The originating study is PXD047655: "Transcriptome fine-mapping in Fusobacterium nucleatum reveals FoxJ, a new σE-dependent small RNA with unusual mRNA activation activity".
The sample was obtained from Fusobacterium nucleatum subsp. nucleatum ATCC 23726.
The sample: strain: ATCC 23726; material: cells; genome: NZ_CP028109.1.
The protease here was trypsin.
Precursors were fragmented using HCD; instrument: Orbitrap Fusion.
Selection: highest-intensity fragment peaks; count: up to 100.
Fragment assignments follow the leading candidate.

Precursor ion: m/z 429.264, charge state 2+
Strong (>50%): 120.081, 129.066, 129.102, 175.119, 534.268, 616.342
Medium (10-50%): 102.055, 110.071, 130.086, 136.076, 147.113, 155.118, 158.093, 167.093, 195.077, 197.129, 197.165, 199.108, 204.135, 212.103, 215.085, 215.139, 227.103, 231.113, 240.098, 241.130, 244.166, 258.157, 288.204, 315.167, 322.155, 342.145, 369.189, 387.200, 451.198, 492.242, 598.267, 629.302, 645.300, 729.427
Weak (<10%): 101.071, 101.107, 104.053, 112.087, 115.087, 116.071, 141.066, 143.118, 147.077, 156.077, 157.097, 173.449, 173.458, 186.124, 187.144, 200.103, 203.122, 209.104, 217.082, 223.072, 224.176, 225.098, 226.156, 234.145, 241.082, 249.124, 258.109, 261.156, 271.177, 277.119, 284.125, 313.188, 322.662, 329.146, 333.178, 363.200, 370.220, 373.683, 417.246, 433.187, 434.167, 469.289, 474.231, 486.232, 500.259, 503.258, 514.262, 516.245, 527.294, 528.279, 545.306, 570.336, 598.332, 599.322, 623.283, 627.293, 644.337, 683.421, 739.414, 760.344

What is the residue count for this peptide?
Its length is 7 residues.

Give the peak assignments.
175.119: y1 +R
288.204: y2 +L
417.246: y3 +E
545.306: y4 +Q
616.342: y5 +A
729.427: y6 +I
158.093: y1-NH3
271.177: y2-NH3
527.294: y4-H2O
528.279: y4-NH3
598.332: y5-H2O
599.322: y5-NH3
224.176: b2-H2O
101.107: a1
101.071: immonium Q
102.055: immonium E
112.087: immonium R-NH3

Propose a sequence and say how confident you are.
  KIAQELR - very strong